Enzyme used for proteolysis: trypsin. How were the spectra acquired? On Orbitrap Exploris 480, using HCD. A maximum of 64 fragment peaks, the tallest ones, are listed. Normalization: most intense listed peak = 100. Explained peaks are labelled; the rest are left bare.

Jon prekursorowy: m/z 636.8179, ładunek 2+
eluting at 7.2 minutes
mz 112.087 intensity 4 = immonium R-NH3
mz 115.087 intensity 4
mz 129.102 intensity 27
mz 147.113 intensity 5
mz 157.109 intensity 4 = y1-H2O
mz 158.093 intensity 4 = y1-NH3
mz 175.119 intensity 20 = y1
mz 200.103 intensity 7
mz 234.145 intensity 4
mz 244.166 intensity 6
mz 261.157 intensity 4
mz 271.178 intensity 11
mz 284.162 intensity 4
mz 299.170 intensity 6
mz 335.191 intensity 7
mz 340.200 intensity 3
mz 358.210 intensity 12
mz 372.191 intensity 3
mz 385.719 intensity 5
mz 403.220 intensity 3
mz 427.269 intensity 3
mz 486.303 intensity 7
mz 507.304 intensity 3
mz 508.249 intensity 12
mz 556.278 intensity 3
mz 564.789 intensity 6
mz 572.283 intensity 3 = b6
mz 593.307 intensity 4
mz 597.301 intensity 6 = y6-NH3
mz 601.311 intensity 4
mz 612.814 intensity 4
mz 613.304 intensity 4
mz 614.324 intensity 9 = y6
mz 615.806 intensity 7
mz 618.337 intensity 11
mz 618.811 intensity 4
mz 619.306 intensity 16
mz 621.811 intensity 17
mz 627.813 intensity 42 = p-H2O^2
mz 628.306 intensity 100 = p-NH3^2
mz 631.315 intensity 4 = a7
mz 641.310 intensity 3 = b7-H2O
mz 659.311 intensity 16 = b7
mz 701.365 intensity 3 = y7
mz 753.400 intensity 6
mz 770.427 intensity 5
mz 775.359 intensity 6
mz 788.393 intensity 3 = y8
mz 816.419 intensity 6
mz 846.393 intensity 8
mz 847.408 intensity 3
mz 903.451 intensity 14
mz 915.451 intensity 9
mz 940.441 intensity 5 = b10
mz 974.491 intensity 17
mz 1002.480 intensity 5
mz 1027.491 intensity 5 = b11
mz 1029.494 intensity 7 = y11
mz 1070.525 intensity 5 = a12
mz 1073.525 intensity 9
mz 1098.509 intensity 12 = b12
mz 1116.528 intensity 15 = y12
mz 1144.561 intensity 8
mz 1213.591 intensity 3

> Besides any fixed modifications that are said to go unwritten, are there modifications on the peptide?
Nope.

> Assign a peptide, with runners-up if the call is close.
RSGPSSSPPSSAR - confident
Likely interfering peptide: AAGVASGSGEPNKK [z=2] - y1 147.113 | b3 200.103 | b4 299.170 | y4 486.303 | y8 816.419 | y9 903.451 | y10 974.491